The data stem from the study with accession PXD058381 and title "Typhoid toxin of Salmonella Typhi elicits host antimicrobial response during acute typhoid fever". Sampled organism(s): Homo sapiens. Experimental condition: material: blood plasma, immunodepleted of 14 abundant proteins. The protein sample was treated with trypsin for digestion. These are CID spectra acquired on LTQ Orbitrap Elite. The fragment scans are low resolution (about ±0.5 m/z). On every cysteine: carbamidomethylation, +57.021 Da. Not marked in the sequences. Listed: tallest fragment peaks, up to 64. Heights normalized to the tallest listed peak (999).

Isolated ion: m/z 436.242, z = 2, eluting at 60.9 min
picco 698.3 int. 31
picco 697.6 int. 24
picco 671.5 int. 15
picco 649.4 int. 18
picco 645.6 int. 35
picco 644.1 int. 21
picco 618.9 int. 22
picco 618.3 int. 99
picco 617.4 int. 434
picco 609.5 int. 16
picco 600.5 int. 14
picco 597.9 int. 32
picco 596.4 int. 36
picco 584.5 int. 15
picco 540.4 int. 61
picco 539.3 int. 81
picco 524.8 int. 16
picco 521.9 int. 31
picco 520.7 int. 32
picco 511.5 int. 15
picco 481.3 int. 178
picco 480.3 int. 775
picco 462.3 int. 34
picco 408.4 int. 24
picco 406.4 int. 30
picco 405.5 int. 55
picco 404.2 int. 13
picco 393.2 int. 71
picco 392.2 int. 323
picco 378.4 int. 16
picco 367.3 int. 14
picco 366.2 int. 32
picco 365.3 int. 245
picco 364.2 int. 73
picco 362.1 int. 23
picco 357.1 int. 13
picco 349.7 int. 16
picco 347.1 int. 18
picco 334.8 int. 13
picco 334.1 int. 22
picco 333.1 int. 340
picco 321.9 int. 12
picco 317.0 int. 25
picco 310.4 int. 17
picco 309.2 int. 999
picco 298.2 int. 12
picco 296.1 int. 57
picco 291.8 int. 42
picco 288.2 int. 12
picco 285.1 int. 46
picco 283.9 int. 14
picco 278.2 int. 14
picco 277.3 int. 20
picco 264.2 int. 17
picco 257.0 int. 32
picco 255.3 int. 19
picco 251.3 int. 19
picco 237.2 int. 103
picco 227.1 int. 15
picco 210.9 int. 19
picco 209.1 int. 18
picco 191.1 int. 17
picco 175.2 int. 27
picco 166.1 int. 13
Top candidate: (+27.99)-IIHFGTR [0.85]
Modified residues: formylation on the N-terminus
Monoisotopic mass: 870.4712 Da
Explained intensity: 72%
Bond coverage: 5 of 6
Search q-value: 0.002
Precursor neutral mass: 870.469 Da
Residues whose order the peaks leave open: I1-I2
Interpreted peaks: 175.2: y1; 237.2: b2-H2O; 309.2: y5++; 333.1: y3; 364.2: a3; 392.2: b3; 393.2: b3 isotope; 462.3: y4-H2O; 480.3: y4; 481.3: y4 isotope; 539.3: b4; 596.4: b5; 617.4: y5; 618.3: y5 isotope